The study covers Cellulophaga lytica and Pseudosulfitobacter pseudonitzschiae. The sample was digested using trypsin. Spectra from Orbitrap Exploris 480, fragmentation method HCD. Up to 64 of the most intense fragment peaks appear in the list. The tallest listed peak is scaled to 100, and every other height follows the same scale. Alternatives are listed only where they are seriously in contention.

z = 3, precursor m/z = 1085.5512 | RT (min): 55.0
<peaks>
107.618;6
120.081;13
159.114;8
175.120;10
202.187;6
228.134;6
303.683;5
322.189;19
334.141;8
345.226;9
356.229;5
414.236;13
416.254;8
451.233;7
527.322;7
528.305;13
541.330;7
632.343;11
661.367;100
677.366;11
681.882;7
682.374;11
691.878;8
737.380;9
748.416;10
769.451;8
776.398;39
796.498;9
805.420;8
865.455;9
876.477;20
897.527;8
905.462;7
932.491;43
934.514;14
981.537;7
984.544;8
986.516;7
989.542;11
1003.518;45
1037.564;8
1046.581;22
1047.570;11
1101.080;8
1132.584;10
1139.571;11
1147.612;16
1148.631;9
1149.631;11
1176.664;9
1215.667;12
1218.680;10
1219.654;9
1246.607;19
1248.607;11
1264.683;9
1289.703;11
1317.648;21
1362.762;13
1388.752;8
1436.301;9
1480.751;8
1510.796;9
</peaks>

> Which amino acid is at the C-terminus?
Arginine [R].

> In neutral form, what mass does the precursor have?
3253.632 Da, i.e. (m/z − 1.00728) × 3.

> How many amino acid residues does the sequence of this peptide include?
Peptide length = 30 residues.

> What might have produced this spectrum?
SVINIPHGFAINVFADELANEAGVDPLEFR - very likely, 90%

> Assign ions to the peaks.
y5 661.367, y9 1003.518, y8 932.491, y6 776.398, y12 1317.648, y2 322.189, y11 1246.607, b13 1362.762, b4 414.236, imm F 120.081, b12 2+ 632.343, b11 1149.631, y10 1132.584, y1 175.120, a2 159.114, int FAD 334.141, b13 2+ 681.882, b5 527.322, y3 451.233, int IN 228.134

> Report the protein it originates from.
Aldehyde dehydrogenase (Pyrroloquinoline-quinone) (Celly_1798, F0RBY7, Cellulophaga lytica), residues 511 to 540.